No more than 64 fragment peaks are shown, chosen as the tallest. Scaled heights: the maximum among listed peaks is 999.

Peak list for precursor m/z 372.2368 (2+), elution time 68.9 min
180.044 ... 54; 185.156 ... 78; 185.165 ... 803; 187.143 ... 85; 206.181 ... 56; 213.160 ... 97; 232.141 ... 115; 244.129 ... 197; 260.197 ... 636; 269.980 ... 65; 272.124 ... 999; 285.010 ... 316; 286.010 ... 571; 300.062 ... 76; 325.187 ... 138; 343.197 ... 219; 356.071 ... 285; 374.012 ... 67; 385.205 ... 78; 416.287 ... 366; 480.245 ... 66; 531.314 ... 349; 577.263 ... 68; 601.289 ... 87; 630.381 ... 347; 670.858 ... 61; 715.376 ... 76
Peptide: IVDGVLK
Estimated probability: 99%
Also possible: none in contention
PTMs: none
Elemental formula: C34H62N8O10
Share of listed intensity explained: 58%
Source protein: Elongation factor 4 (lepA, Q8KCH0)
Residues: 220-226
Protein's organism: Chlorobaculum tepidum
Precursor neutral mass: 742.459 Da
What each peak is: 260.20 = y2; 416.29 = y4; 531.31 = y5; 630.38 = y6; 213.16 = b2; 385.21 = b4; 185.17 = a2; 272.12 = int. VDG

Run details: Sample: Chlorobaculum tepidum TLS. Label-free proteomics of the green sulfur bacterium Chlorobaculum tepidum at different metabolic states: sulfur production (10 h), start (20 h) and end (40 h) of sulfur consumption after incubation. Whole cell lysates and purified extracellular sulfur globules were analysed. Sample conditions: material: whole cell lysate; time: 40 hours post incubation. Protease used: trypsin. The spectra were recorded with HCD fragmentation.